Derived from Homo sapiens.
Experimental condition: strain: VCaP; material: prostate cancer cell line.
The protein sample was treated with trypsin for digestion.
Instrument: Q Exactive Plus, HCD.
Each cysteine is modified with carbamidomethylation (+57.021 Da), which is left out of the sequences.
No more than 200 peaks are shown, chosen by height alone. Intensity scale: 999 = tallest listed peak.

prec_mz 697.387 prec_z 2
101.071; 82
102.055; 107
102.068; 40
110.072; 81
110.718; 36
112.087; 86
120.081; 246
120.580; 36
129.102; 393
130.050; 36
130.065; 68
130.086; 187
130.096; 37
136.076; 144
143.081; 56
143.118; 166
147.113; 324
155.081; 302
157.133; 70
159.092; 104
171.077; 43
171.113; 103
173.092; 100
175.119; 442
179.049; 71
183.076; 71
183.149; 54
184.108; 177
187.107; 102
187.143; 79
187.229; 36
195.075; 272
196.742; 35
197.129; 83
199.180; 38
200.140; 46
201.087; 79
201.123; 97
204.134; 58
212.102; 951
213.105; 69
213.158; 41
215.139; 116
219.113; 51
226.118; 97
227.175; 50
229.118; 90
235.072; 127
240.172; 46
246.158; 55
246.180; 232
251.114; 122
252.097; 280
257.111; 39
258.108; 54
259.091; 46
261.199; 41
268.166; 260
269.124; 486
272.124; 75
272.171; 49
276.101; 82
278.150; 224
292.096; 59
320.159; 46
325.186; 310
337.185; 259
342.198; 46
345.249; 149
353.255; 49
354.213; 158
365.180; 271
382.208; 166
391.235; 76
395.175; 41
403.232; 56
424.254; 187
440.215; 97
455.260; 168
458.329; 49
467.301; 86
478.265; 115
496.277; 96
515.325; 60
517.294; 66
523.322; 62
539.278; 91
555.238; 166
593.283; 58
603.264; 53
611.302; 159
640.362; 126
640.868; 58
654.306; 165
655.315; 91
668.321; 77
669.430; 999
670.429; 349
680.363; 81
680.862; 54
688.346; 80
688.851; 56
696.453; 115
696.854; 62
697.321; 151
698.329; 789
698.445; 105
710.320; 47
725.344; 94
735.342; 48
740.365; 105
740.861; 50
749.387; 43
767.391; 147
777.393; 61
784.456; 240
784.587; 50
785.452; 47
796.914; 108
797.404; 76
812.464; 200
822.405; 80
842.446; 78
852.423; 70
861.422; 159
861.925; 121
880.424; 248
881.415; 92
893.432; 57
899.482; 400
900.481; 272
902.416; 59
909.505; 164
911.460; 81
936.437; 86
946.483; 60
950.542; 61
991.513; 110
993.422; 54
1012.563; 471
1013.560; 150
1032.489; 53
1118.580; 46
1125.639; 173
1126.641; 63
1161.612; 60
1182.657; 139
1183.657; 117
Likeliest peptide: NPGLLDDPNLVVK - confident, 99%
Mods: none
Calculated mass: 1392.7613 Da
Bonds covered: 12 of 12
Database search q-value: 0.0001
Observed mass: 1392.759 Da
Peak assignments:
mz,ion
147.113,y1 +K
246.180,y2 +V
345.249,y3 +V
458.329,y4 +L
669.430,y6 +PN
784.456,y7 +D
899.482,y8 +D
1012.563,y9 +L
1125.639,y10 +L
1182.657,y11 +G
640.362,y12++ +P
212.102,b2 +NP
269.124,b3 +G
382.208,b4 +L
725.344,b7 +LDD
822.405,b8 +P
936.437,b9 +N
129.102,y1-H2O
130.086,y1-NH3
195.075,b2-NH3
251.114,b3-H2O
252.097,b3-NH3
365.180,b4-NH3
478.265,b5-NH3
1032.489,b10-NH3
184.108,a2
354.213,a4
143.118,internal-GL-CO
155.081,internal-PG
171.113,internal-GL
199.180,internal-LL-CO
201.123,internal-LD-CO
213.158,internal-LV
227.175,internal-LL
229.118,internal-LD
268.166,internal-PGL
325.186,internal-PNL
424.254,internal-PNLV
440.215,internal-DPNL
496.277,internal-PGLLD
523.322,internal-PNLVV
611.302,internal-PGLLDD
213.105,b2 M+1
640.868,y12++ M+1
670.429,y6 M+1
900.481,y8 M+1
1013.560,y9 M+1
1126.641,y10 M+1
1183.657,y11 M+1